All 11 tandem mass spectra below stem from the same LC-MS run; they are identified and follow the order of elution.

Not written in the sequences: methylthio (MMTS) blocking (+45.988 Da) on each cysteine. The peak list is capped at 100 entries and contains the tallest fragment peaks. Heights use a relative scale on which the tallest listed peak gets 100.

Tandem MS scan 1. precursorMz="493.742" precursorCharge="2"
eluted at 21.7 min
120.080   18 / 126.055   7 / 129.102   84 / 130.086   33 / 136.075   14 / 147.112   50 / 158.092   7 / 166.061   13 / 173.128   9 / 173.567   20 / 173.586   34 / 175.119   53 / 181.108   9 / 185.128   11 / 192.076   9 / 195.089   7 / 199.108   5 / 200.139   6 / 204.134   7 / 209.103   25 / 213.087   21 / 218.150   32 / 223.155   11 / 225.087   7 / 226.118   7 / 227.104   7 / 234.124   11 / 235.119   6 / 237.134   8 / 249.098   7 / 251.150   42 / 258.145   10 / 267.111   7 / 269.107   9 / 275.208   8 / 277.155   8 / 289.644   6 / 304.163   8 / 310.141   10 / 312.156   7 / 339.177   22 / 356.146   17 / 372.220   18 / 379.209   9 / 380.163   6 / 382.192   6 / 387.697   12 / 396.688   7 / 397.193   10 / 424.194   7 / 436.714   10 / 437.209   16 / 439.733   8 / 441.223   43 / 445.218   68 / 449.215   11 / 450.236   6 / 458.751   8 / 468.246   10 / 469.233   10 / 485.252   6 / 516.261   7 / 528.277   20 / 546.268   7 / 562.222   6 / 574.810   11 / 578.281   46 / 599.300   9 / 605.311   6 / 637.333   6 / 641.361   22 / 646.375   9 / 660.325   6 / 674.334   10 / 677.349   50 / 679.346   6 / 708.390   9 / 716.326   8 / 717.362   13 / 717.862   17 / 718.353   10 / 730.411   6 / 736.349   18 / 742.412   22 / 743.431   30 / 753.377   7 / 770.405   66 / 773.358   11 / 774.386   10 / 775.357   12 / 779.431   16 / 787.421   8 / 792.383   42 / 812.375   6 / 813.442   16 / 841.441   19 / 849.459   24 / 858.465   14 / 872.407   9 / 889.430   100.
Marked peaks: {"175.119": "y1+", "304.163": "y2+", "441.223": "y3+", "445.218": "b4+", "546.268": "b5+", "812.375": "b7+", "158.092": "y1-NH3+", "424.194": "y3-NH3+"}
Call: [Gln->pyro-Glu]-QVPHTHER
Assignment confidence: 0.85
Other candidates: another sequence or form - 0.15
Formula: C42H63N15O13
Matched intensity: 12%
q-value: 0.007
Observed mass: 985.469 Da
Further peaks fit a co-eluting peptide: RLEELEAK (2+), giving y1+ 147.112, y2+ 218.150, b4+ 528.277, b5+ 641.361, b6+ 770.405, b7+ 841.441

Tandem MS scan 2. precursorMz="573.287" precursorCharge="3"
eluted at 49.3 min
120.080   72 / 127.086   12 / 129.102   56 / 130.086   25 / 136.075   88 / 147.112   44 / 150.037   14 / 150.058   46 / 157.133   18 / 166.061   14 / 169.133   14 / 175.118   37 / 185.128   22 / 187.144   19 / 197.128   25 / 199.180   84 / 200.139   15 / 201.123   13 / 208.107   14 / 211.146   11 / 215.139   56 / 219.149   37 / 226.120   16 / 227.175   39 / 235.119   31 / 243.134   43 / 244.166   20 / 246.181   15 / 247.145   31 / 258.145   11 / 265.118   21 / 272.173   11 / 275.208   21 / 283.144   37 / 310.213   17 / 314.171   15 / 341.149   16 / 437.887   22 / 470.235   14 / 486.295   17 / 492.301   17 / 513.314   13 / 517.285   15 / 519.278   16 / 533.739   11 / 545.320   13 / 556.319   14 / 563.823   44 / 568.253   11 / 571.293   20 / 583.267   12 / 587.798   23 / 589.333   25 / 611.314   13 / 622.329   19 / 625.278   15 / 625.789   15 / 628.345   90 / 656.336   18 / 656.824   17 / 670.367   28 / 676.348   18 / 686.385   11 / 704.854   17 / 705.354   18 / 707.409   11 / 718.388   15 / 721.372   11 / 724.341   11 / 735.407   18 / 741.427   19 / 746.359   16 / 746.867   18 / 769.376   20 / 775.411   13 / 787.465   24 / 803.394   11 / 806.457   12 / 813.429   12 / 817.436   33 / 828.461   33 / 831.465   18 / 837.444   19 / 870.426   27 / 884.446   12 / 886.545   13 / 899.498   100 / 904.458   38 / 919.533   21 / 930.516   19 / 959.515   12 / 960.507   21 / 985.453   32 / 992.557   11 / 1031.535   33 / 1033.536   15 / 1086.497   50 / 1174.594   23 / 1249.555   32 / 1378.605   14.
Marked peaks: {"147.112": "y1+", "275.208": "y2+", "519.278": "y4+", "769.376": "y6+", "870.426": "y7+", "985.453": "y8+", "1086.497": "y9+", "1249.555": "y10+", "625.278": "y10++", "1378.605": "y11+", "746.359": "y12++", "227.175": "b2+", "129.102": "y1-H2O+", "130.086": "y1-NH3+", "199.180": "a2+", "136.075": "immonium Y", "746.867": "y12++ isotope"}
Call: LLLEYTDTSYEDKK
Assignment confidence: 0.99
Formula: C77H120N16O28
Matched intensity: 25%
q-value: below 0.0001
Observed mass: 1716.839 Da
Further peaks fit a co-eluting peptide: VFASLPQVER (2+), giving y1+ 175.118, b2+ 247.145, y5+ 628.345, y6+ 741.427, y7+ 828.461, y8+ 899.498

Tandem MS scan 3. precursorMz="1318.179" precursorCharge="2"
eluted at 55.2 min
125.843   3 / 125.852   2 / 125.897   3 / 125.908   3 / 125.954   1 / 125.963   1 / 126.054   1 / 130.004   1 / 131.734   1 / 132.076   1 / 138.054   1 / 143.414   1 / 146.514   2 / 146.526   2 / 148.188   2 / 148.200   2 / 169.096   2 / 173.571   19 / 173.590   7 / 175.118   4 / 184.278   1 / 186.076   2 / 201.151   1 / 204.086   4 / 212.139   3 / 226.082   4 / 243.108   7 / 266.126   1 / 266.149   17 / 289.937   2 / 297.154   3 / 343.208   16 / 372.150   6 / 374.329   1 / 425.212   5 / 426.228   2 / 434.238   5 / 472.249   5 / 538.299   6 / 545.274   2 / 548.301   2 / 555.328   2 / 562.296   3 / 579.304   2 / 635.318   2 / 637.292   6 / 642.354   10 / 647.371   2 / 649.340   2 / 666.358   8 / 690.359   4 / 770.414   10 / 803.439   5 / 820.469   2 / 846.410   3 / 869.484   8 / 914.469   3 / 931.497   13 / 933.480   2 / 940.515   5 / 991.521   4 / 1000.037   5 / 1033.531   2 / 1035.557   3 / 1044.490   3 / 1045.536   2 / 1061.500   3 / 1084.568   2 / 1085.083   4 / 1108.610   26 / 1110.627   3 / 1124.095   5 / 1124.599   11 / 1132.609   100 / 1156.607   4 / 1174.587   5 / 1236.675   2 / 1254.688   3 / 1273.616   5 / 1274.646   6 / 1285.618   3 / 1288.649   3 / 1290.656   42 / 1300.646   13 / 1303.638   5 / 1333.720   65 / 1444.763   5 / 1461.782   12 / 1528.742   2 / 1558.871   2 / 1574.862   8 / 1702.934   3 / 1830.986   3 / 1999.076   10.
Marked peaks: {"175.118": "y1+", "343.208": "y3+", "472.249": "y4+", "642.354": "y6+", "770.414": "y7+", "869.484": "y8+", "940.515": "y9+", "1108.610": "y11+", "1236.675": "y12+", "1333.720": "y13+", "1461.782": "y14+", "1574.862": "y15+", "1702.934": "y16+", "1830.986": "y17+", "1999.076": "y19+", "1000.037": "y19++", "1035.557": "y20++", "1132.609": "y22++", "243.108": "b2+", "372.150": "b3+", "637.292": "b6+", "1061.500": "b10+", "1174.587": "b11+", "1444.763": "y14-NH3+", "991.521": "y19-NH3++", "1124.095": "y22-NH3++", "226.082": "b2-NH3+", "1285.618": "b12-NH3+", "169.096": "internal PA", "266.149": "internal PPA", "297.154": "internal PAQ", "425.212": "internal PAQQ", "434.238": "internal PPAPA", "538.299": "internal PAQQL", "562.296": "internal PPAPAQ", "666.358": "internal PAQQLQ", "1124.599": "y22-NH3++ isotope"}
Call: NQEPPAPAQQLQPQPAAVQGLEPAR
Assignment confidence: 0.99
Formula: C114H183N35O37
Matched intensity: 65%
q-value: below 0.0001
Observed mass: 2634.343 Da

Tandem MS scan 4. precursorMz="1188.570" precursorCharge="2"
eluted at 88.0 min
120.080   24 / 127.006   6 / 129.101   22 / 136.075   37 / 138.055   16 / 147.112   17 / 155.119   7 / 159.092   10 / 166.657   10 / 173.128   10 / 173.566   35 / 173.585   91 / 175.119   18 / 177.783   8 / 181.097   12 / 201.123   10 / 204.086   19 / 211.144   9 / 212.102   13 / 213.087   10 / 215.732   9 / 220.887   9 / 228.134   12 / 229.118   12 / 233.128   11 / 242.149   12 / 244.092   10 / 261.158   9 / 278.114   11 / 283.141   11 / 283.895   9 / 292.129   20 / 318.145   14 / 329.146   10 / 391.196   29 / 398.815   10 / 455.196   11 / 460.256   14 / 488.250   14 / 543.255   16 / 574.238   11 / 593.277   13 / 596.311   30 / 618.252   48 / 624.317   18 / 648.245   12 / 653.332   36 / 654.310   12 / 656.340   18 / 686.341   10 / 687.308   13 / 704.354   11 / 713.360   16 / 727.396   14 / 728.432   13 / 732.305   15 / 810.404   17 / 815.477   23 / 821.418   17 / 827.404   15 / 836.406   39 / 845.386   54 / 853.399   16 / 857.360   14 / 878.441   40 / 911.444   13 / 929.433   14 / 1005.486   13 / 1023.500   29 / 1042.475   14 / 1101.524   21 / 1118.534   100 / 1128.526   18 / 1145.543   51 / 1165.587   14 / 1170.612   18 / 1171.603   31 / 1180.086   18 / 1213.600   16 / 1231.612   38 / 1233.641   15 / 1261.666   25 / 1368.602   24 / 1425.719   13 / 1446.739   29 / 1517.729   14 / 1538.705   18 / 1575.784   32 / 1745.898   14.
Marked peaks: {"147.112": "y1+", "624.317": "y5+", "836.406": "y7+", "1118.534": "y10+", "1231.612": "y11+", "213.087": "b2+", "455.196": "b5+", "618.252": "b6+", "732.305": "b7+", "845.386": "b8+", "1145.543": "b11+", "129.101": "y1-H2O+", "1101.524": "y10-NH3+", "1213.600": "y11-H2O+", "283.141": "internal PNA", "391.196": "internal YNL", "120.080": "immonium F", "136.075": "immonium Y"}
Call: [Gln->pyro-Glu]-QTAGNYNLSNVLPNAPDMAQFK
Assignment confidence: 0.90
Formula: C104H158N28O34S
Matched intensity: 32%
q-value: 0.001
Observed mass: 2375.125 Da

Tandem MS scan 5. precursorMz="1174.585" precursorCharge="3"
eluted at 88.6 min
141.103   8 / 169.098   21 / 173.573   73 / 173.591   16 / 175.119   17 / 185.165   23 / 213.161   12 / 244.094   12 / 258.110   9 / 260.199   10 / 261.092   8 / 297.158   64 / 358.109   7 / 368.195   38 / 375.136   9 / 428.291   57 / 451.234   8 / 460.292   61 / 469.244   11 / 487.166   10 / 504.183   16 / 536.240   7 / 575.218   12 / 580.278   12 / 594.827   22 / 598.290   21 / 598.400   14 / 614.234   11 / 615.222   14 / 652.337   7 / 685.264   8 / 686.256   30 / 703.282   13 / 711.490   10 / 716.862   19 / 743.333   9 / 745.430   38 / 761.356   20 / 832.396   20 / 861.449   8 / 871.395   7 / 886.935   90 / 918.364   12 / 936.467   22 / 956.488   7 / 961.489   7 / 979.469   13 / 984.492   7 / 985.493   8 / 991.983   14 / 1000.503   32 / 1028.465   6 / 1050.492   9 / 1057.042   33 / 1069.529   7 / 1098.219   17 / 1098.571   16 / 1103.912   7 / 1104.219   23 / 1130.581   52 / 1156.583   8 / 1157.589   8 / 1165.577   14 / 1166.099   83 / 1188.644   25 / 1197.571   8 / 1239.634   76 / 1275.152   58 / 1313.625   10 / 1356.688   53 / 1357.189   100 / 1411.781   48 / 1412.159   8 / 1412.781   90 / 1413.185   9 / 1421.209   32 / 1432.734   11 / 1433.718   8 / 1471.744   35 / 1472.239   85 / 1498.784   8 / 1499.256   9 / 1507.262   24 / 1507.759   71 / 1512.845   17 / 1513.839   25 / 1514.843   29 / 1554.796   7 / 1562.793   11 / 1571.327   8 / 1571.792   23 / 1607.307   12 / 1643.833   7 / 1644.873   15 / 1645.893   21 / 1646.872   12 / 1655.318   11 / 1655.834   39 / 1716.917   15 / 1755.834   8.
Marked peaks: {"175.119": "y1+", "460.292": "y4+", "745.430": "y7+", "961.489": "y9+", "1188.644": "y11+", "594.827": "y11++", "652.337": "y12++", "1432.734": "y13+", "716.862": "y13++", "886.935": "y16++", "936.467": "y17++", "1000.503": "y18++", "1057.042": "y19++", "1130.581": "y20++", "1166.099": "y21++", "1239.634": "y22++", "1275.152": "y23++", "1356.688": "y24++", "1421.209": "y25++", "1471.744": "y26++", "1507.262": "y27++", "1655.318": "y30++", "213.161": "b2+", "1755.834": "y16-NH3+", "991.983": "y18-NH3++", "1157.589": "y21-NH3++", "956.488": "b9-NH3+", "185.165": "a2+", "297.158": "internal PAQ", "368.195": "internal PAQA", "469.244": "internal PAQAT", "598.290": "internal PAQATE", "1357.189": "y24++ isotope", "1472.239": "y26++ isotope", "1507.759": "y27++ isotope", "1655.834": "y30++ isotope"}
Call: VLPAQATEYAFAFIQVPQDEDARTDAVDSVVR
Assignment confidence: 0.99
Formula: C156H241N41O52
Matched intensity: 56%
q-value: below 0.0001
Observed mass: 3520.733 Da
Further peaks fit a co-eluting peptide: QDMEQAMTPSEMANALGLPALK (2+), giving b2+ 244.094, y2+ 260.199, b3+ 375.136, y4+ 428.291, b4+ 504.183, y6+ 598.400, b6+ 703.282, y14+ 1411.781

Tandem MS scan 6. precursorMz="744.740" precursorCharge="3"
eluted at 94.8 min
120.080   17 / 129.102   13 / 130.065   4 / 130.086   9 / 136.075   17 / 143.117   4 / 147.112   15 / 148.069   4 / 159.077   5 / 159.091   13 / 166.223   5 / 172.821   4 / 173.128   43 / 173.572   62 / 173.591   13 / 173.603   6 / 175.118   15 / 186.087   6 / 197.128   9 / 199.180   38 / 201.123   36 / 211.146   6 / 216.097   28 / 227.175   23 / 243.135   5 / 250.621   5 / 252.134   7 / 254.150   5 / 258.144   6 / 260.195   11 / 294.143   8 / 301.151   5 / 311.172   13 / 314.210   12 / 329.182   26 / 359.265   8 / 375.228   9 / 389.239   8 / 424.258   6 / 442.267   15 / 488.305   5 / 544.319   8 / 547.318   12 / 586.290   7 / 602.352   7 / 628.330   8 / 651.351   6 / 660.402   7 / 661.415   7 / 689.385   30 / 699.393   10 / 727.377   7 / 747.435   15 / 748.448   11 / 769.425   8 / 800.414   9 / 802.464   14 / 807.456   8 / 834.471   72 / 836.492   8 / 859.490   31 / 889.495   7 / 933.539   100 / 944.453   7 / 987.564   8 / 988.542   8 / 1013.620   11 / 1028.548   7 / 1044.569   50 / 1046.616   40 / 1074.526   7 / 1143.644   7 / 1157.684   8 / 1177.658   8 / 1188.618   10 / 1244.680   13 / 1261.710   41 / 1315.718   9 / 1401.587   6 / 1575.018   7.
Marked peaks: {"147.112": "y1+", "389.239": "y3+", "488.305": "y4+", "602.352": "y5+", "689.385": "y6+", "802.464": "y7+", "859.490": "y8+", "987.564": "y9+", "1044.569": "y10+", "1143.644": "y11+", "1244.680": "y12+", "1315.718": "y13+", "201.123": "b2+", "314.210": "b3+", "988.542": "b11+", "129.102": "y1-H2O+", "130.086": "y1-NH3+", "258.144": "y2-H2O+", "699.393": "y14-NH3++", "628.330": "b7-H2O+", "800.414": "b9-H2O+", "173.128": "a2+", "301.151": "internal SNV", "329.182": "internal ATVG"}
Call: SLLSSASATVATVGQGISNVIEK
Assignment confidence: 0.99
Formula: C95H166N26O35
Matched intensity: 32%
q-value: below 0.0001
Observed mass: 2231.198 Da

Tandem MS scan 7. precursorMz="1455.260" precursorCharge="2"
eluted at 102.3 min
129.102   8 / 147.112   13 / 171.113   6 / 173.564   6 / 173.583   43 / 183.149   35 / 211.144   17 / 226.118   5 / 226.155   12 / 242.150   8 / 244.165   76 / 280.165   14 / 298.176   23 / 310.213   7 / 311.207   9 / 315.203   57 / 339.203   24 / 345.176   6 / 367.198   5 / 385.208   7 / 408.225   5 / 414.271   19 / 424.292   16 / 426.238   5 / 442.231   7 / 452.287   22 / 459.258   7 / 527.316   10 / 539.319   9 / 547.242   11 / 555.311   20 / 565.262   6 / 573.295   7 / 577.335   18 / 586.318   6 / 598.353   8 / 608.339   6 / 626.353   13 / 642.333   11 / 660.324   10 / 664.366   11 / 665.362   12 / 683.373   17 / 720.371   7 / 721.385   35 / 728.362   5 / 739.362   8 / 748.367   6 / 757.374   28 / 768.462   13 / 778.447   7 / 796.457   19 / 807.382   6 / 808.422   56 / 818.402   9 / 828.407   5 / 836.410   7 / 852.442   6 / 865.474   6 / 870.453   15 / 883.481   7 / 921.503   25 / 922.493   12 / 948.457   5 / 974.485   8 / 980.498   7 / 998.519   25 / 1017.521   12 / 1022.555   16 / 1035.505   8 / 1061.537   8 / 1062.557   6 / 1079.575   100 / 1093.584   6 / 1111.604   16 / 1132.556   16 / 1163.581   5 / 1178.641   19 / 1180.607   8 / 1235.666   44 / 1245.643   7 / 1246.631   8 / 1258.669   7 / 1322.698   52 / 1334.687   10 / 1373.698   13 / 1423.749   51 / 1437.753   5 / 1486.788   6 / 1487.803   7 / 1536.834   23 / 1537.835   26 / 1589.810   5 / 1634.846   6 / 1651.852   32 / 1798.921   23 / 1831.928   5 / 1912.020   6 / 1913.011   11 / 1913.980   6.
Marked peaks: {"147.112": "y1+", "244.165": "y2+", "315.203": "y3+", "414.271": "y4+", "577.335": "y5+", "664.366": "y6+", "721.385": "y7+", "808.422": "y8+", "921.503": "y9+", "1022.555": "y10+", "1079.575": "y11+", "1178.641": "y12+", "1235.666": "y13+", "1322.698": "y14+", "1423.749": "y15+", "1536.834": "y16+", "1651.852": "y17+", "1798.921": "y18+", "1912.020": "y19+", "1334.687": "y27++", "171.113": "b2+", "242.150": "b3+", "339.203": "b4+", "452.287": "b5+", "539.319": "b6+", "626.353": "b7+", "683.373": "b8+", "796.457": "b9+", "883.481": "b10+", "998.519": "b11+", "1111.604": "b12+", "1258.669": "b13+", "1373.698": "b14+", "1486.788": "b15+", "129.102": "y1-H2O+", "226.155": "y2-H2O+", "298.176": "y3-NH3+", "1062.557": "y11-NH3+", "608.339": "b7-H2O+", "665.362": "b8-H2O+", "778.447": "b9-H2O+", "865.474": "b10-H2O+", "980.498": "b11-H2O+", "1093.584": "b12-H2O+", "311.207": "a4+", "424.292": "a5+", "598.353": "a7+", "768.462": "a9+", "183.149": "internal PI-CO", "211.144": "internal PI", "226.118": "internal GAP", "345.176": "internal ISSG", "385.208": "internal PISS", "442.231": "internal PISSG", "555.311": "internal PISSGL", "1487.803": "b15+ isotope", "1537.835": "y16+ isotope", "1913.011": "y19+ isotope"}
Call: LGAPISSGLSDLFDLTSGVGTLSGSYVAPK
Assignment confidence: 0.99
Formula: C130H209N31O44
Matched intensity: 75%
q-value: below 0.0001
Observed mass: 2908.505 Da

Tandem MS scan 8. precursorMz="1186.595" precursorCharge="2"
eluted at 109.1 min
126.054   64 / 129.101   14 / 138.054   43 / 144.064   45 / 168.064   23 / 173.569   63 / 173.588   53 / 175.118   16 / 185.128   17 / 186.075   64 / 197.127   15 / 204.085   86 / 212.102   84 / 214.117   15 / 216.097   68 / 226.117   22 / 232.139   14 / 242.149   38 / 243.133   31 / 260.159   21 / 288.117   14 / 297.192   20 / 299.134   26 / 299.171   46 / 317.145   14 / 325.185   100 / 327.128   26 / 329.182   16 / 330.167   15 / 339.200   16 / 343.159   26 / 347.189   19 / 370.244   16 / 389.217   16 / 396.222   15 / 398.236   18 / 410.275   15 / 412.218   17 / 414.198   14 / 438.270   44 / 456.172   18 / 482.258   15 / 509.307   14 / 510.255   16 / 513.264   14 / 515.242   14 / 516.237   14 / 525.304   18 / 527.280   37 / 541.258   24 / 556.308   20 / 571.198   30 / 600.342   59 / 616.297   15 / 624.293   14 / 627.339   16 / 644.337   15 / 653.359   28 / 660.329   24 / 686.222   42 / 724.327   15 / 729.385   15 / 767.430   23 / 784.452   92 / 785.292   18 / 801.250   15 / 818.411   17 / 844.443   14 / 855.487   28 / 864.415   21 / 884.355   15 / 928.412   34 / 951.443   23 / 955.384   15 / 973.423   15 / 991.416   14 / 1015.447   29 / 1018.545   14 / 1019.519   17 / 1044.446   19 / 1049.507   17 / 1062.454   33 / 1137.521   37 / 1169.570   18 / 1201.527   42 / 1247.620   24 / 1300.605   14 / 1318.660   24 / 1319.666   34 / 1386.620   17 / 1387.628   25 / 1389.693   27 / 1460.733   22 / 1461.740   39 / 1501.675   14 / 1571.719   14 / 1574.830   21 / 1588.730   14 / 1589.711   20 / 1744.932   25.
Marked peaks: {"260.159": "y2+", "347.189": "y3+", "784.452": "y7+", "855.487": "y8+", "185.128": "b2+", "299.171": "b3+", "398.236": "b4+", "527.280": "b5+", "1588.730": "b16+", "242.149": "y2-H2O+", "243.133": "y2-NH3+", "329.182": "y3-H2O+", "330.167": "y3-NH3+", "767.430": "y7-NH3+", "510.255": "b5-NH3+", "1049.507": "b11-H2O+", "1571.719": "b16-NH3+", "370.244": "a4+"}
Call: ALNVEPDGTGLTCSLAPNILSQL
Assignment confidence: 0.90
Formula: C101H170N26O35S2
Matched intensity: 18%
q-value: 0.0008
Observed mass: 2371.175 Da

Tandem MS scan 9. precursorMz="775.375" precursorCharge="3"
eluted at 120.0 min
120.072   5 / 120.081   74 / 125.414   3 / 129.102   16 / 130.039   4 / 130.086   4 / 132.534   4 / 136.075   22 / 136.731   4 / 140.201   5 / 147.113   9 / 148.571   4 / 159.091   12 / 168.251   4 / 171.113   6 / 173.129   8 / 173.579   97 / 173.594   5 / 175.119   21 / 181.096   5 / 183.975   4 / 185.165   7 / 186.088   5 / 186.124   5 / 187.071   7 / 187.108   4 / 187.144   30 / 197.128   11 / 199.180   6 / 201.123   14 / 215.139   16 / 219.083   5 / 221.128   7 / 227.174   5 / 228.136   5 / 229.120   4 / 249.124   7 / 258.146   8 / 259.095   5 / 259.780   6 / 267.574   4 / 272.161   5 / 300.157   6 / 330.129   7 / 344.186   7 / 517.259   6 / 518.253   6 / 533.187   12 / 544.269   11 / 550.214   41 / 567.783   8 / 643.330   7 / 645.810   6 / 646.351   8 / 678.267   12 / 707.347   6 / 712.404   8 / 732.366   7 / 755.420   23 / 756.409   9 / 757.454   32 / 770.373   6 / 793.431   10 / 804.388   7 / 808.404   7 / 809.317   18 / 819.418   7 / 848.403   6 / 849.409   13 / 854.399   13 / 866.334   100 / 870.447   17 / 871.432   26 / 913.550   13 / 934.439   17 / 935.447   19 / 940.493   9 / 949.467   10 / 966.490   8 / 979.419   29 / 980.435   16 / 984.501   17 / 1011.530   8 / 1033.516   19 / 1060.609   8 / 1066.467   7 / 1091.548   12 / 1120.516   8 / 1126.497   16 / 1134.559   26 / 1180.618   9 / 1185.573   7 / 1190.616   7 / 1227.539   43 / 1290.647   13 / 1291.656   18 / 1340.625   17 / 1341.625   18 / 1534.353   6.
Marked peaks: {"175.119": "y1+", "550.214": "y4+", "678.267": "y5+", "809.317": "y6+", "866.334": "y7+", "979.419": "y8+", "1126.497": "y9+", "1227.539": "y10+", "1340.625": "y11+", "215.139": "b2+", "344.186": "b3+", "544.269": "b5+", "643.330": "b6+", "871.432": "b8+", "984.501": "b9+", "533.187": "y4-NH3+", "197.128": "b2-H2O+", "854.399": "b8-NH3+", "966.490": "b9-H2O+", "1180.618": "b11-H2O+", "187.144": "a2+", "171.113": "internal AV", "199.180": "internal II-CO", "221.128": "internal TF-CO", "227.174": "internal II", "228.136": "internal NI", "249.124": "internal TF", "259.095": "internal EE", "300.157": "internal EAV", "330.129": "internal EEA", "120.081": "immonium F", "1341.625": "y11+ isotope"}
Call: TLEEAVNNIITFLGMQPCER
Assignment confidence: 0.99
Formula: C99H162N26O32S3
Matched intensity: 47%
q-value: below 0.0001
Observed mass: 2323.103 Da

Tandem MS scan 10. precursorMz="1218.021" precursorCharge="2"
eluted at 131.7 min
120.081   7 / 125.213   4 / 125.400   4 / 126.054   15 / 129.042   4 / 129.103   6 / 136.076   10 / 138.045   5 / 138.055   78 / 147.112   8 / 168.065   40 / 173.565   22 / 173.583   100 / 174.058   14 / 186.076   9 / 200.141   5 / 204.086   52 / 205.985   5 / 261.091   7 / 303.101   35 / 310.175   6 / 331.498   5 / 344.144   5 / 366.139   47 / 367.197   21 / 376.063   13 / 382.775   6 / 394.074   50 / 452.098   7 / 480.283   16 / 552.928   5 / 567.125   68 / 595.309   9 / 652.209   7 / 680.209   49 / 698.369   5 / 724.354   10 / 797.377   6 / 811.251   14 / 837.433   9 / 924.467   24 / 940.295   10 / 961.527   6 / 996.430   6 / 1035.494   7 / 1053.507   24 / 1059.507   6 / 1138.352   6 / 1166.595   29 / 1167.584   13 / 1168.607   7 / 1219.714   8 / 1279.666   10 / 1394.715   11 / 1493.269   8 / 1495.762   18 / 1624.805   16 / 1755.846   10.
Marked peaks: {"147.112": "y1+", "310.175": "y2+", "367.197": "y3+", "480.283": "y4+", "595.309": "y5+", "724.354": "y6+", "837.433": "y7+", "924.467": "y8+", "1053.507": "y9+", "1166.595": "y10+", "1279.666": "y11+", "1394.715": "y12+", "1495.762": "y13+", "1624.805": "y14+", "1755.846": "y15+", "174.058": "b1+", "303.101": "b2+", "452.098": "b3+", "567.125": "b4+", "680.209": "b5+", "811.251": "b6+", "940.295": "b7+", "129.103": "y1-H2O+", "1035.494": "y9-H2O+", "1138.352": "b9-H2O+", "261.091": "internal ME", "376.063": "internal ECD-H2O", "394.074": "internal ECD", "136.076": "immonium Y"}
Call: [Acetyl]-MECDLMETDILESLEDLGYK
Assignment confidence: 0.99
Formula: C102H163N21O39S4
Matched intensity: 51%
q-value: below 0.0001
Observed mass: 2434.027 Da

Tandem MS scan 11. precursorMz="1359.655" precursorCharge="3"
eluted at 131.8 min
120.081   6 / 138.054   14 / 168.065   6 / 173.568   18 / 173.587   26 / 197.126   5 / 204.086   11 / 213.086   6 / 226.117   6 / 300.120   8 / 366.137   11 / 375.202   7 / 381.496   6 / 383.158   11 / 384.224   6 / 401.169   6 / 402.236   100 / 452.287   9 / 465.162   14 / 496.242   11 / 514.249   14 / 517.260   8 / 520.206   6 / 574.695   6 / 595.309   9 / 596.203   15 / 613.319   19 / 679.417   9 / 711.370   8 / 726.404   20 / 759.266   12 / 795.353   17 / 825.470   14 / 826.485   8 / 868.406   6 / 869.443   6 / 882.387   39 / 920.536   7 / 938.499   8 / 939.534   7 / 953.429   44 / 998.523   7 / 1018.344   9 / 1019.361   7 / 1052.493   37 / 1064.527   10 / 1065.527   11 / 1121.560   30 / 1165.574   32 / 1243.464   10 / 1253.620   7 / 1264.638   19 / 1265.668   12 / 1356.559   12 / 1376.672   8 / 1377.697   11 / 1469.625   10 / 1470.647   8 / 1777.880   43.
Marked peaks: {"402.236": "y4+", "517.260": "y5+", "795.353": "y7+", "882.387": "y8+", "953.429": "y9+", "1052.493": "y10+", "1165.574": "y11+", "1264.638": "y12+", "1777.880": "y17+", "465.162": "b4+", "596.203": "b5+", "759.266": "b6+", "1018.344": "b9+", "1243.464": "b11+", "1469.625": "b13+", "384.224": "y4-H2O+", "213.086": "internal DP", "226.117": "internal PQ", "300.120": "internal PDS", "375.202": "internal LNF", "401.169": "internal PDST", "452.287": "internal PQLL", "514.249": "internal PDSTL", "613.319": "internal PDSTLV", "679.417": "internal PQLLLN", "120.081": "immonium F"}
Call: DSFDMYSGDPQLLLNFLTEIPDSTLVLVASYDDPGTK
Assignment confidence: 0.90
Formula: C183H278N40O63S
Matched intensity: 59%
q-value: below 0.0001
Observed mass: 4075.943 Da

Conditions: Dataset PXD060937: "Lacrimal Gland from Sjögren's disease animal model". The sample material stems from Mus musculus. Enzyme used for proteolysis: trypsin. Fragmentation by HCD; spectra measured on Orbitrap Fusion ETD.